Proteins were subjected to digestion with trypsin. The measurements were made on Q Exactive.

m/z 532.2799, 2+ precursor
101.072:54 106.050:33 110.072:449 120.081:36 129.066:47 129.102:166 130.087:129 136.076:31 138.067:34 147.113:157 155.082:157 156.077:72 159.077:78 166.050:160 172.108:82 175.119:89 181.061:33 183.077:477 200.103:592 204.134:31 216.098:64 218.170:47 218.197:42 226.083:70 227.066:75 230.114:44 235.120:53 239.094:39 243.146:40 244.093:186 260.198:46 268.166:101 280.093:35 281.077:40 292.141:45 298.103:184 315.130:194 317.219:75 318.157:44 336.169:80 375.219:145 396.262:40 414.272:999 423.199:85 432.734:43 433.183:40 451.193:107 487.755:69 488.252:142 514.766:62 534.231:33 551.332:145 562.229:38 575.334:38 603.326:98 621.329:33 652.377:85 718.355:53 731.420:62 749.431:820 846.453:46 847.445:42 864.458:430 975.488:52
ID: AQDPTHPGIK
Confidence: high
Chemical formula: C46H74N14O15 | Precursor mass error: -0.5 ppm | Matched intensity: 82% | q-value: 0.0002
Interpreted peaks: 101.072: immonium Q | 110.072: immonium H | 129.102: y1-18 | 130.087: y1-17 | 147.113: y1 | 155.082: PG internal | 172.108: a2 | 183.077: b2-17 | 200.103: b2 | 216.098: QD-28 internal | 235.120: HP internal | 244.093: QD internal | 260.198: y2 | 268.166: PGI internal | 292.141: HPG internal | 298.103: b3-17 | 315.130: b3 | 317.219: y3 | 318.157: PTH-18 internal | 336.169: PTH internal | 375.219: y7^2 | 396.262: y4-18 | 414.272: y4 | 432.734: y8^2 | 451.193: DPTH internal | 487.755: y9-18^2 | 488.252: y9-17^2 | 551.332: y5 | 603.326: PTHPGI internal | 652.377: y6 | 731.420: y7-18 | 749.431: y7 | 846.453: y8-18 | 864.458: y8 | 975.488: y9-17